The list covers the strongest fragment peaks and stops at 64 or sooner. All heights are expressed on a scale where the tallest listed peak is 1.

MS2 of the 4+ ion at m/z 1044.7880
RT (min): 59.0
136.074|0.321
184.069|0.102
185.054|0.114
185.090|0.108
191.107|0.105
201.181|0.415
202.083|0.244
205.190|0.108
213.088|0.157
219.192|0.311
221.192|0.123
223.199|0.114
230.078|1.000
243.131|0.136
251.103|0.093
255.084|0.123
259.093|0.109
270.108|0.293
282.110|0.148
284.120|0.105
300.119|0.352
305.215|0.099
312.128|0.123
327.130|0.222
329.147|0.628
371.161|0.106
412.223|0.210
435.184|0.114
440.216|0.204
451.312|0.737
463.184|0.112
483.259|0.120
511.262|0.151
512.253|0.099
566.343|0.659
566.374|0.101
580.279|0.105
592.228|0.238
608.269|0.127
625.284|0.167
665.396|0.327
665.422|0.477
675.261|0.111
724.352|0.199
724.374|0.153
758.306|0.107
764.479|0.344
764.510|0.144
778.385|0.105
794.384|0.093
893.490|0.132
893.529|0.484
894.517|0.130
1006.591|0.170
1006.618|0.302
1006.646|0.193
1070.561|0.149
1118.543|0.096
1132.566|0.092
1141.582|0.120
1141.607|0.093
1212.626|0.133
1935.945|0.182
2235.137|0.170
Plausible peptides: {"NDVPDGGLANVAATVMNLHGFVAPSDYETTLIEVVDK(itraq8)": "probable, 90%"}
Calculated monoisotopic mass: 4175.1039 Da | Mass error: +4.5 ppm | Share of listed intensity explained: 54% | Bond coverage: 10 of 36 | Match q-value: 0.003
What each peak is:
136.074|0.321 "immonium Y"
184.069|0.102 "none"
185.054|0.114 "none"
185.090|0.108 "none"
191.107|0.105 "none"
201.181|0.415 "none"
202.083|0.244 "a2"
205.190|0.108 "none"
213.088|0.157 "internal-PD"
219.192|0.311 "none"
221.192|0.123 "none"
223.199|0.114 "none"
230.078|1.000 "b2"
243.131|0.136 "none"
251.103|0.093 "none"
255.084|0.123 "none"
259.093|0.109 "none"
270.108|0.293 "internal-PDG"
282.110|0.148 "internal-PSD-H2O"
284.120|0.105 "none"
300.119|0.352 "internal-PSD"
305.215|0.099 "whole tag"
312.128|0.123 "none"
327.130|0.222 "internal-PDGG"
329.147|0.628 "b3"
371.161|0.106 "none"
412.223|0.210 "none"
435.184|0.114 "none"
440.216|0.204 "internal-PDGGL"
451.312|0.737 "y1"
463.184|0.112 "internal-PSDY"
483.259|0.120 "none"
511.262|0.151 "none"
512.253|0.099 "none"
566.343|0.659 "y2"
566.374|0.101 "none"
580.279|0.105 "none"
592.228|0.238 "internal-PSDYE"
608.269|0.127 "none"
625.284|0.167 "none"
665.396|0.327 "none"
665.422|0.477 "y3"
675.261|0.111 "none"
724.352|0.199 "none"
724.374|0.153 "none"
758.306|0.107 "none"
764.479|0.344 "y4"
764.510|0.144 "none"
778.385|0.105 "none"
794.384|0.093 "none"
893.490|0.132 "none"
893.529|0.484 "y5"
894.517|0.130 "none"
1006.591|0.170 "none"
1006.618|0.302 "y6"
1006.646|0.193 "none"
1070.561|0.149 "none"
1118.543|0.096 "none"
1132.566|0.092 "b23²⁺"
1141.582|0.120 "none"
1141.607|0.093 "none"
1212.626|0.133 "y19²⁺"
1935.945|0.182 "none"
2235.137|0.170 "none"

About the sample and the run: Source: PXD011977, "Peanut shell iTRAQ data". The sample was obtained from Arachis hypogaea. Sample details: run type: fraction series; material: shell; extract: high-pH reversed-phase peptide fraction; itraq channels: mixed treatment conditions. The peptides result from digestion with trypsin. The instrument was TripleTOF 5600.